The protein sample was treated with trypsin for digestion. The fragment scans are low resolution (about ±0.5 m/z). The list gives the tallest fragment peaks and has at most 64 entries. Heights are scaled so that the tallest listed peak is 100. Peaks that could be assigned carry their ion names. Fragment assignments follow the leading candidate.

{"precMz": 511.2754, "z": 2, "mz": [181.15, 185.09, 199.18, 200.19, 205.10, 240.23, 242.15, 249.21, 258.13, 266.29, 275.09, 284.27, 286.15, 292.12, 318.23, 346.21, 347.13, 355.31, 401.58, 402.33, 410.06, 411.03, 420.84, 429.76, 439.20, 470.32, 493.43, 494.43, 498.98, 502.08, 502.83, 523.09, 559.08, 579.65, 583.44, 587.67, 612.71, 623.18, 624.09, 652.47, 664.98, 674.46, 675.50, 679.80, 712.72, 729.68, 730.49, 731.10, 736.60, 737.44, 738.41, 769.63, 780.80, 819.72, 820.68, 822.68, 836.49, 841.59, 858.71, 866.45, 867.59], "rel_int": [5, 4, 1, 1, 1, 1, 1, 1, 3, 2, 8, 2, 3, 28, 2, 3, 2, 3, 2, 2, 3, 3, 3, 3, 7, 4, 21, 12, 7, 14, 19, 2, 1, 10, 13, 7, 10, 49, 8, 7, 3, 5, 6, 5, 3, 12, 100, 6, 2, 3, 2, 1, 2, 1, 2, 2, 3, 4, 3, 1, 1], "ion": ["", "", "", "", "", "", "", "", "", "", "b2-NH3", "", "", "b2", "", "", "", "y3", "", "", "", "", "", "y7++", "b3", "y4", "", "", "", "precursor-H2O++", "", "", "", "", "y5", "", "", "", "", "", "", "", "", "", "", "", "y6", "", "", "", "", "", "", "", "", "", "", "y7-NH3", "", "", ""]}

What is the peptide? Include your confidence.
YQFLDLSK(+8.01)
Estimated confidence: confident, 99%

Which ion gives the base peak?
The peak at m/z 730.49 is assigned to y6, which represents the last 6 residues (FLDLSK), charge 1+.

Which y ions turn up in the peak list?
y3, y4, y5, y6 and y7.

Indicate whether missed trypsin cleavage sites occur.
It has none.

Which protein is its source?
Mannosyl-glycoprotein endo-beta-N-acetylglucosamidase (NWMN_1667, A0A0H3KH72), residues 101 to 108.